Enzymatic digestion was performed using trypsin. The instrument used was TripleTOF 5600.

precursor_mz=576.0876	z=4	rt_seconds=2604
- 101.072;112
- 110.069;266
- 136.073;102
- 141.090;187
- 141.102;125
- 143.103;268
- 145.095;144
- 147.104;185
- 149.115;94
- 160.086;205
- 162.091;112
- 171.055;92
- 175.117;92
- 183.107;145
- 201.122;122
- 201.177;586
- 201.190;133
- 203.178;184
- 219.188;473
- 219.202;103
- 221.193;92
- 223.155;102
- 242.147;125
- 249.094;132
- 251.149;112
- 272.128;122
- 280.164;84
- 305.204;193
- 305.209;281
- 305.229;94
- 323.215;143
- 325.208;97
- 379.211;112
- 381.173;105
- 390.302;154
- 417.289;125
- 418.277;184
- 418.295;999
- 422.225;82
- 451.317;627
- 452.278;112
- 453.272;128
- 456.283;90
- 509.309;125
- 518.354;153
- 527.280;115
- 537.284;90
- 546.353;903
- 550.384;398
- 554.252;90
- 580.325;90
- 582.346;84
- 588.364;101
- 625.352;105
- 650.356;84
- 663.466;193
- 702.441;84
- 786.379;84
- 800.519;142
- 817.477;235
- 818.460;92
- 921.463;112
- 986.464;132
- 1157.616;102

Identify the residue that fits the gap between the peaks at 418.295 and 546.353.
The interval measures 128.058 and matches glutamine (Q), residue mass 128.059.

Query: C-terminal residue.
Lysine (K).

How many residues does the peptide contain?
Peptide length = 15 residues.

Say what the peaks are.
451.317 y1; 550.384 y2; 663.466 y3; 800.519 y4; 418.295 b1; 546.353 b2; 702.441 b4; 456.283 y5-NH3(2+); 390.302 a1; 518.354 a2; 101.072 immonium Q; 110.069 immonium H; 305.209 intact tag

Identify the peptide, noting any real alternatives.
- (itraq8)-LQVGDLQDSLQHLVK(itraq8), probability 99%

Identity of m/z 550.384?
The ion observed at m/z 550.384 is y2. It represents the last 2 residues (VK), charge 1+.

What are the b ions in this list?
b1, b2 and b4.